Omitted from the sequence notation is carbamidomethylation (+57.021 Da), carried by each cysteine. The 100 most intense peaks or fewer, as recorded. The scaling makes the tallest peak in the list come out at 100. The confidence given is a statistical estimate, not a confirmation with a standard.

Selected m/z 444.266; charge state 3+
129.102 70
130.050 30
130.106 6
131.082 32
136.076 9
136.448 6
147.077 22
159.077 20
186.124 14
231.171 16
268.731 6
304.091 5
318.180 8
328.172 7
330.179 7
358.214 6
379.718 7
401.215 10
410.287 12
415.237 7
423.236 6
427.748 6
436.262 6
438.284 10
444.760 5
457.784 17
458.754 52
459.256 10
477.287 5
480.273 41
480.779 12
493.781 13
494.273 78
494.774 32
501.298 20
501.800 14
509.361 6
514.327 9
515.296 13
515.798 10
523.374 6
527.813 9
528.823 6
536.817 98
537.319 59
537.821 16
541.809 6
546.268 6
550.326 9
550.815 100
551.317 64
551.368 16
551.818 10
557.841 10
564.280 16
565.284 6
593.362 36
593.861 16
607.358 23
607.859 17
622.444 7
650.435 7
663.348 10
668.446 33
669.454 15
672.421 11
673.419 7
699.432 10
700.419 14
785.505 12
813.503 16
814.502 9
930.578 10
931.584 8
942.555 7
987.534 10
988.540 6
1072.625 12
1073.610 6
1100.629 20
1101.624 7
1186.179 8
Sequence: ASGGKYVPRAILV
Estimated probability: 99%
Mods: none
Elemental formula: C61H103N17O16
Explained intensity: 48%
Bonds covered: 8 of 12
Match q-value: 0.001
Observed mass: 1329.776 Da
Annotation: y2+ = 231.171, y6+ = 668.446, y8+ = 930.578, b2+ = 159.077, b5+ = 401.215, b6+ = 564.280, b7+ = 663.348, b9++ = 458.754, b10+ = 987.534, b10++ = 494.273, b11+ = 1100.629, b11++ = 550.815, b12++ = 607.358, b6-H2O+ = 546.268, b11-H2O++ = 541.809, a2+ = 131.082, a11+ = 1072.625, int(GK) = 186.124, int(SGGK) = 330.179, int(PRAI) = 438.284, int(PRAIL) = 551.368, immonium Y = 136.076, b9++ isotope = 459.256, b10++ isotope = 494.774, b11++ isotope = 551.317, b11++ 2nd isotope = 551.818, b6+ isotope = 565.284, b12++ isotope = 607.859, y6+ isotope = 669.454, y8+ isotope = 931.584, b10+ isotope = 988.540, b11+ isotope = 1101.624

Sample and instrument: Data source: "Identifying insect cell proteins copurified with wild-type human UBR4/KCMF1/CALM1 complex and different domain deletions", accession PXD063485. The sample originates from Trichoplusia ni. Recorded for this sample: strain: High Five cells; material: purified recombinant human UBR4/KCMF1/CALM1 complex with copurified insect proteins; extract: HisTrap affinity and size-exclusion purification. Cleaved with Asp-N. Acquisition: HCD on Orbitrap Exploris 480.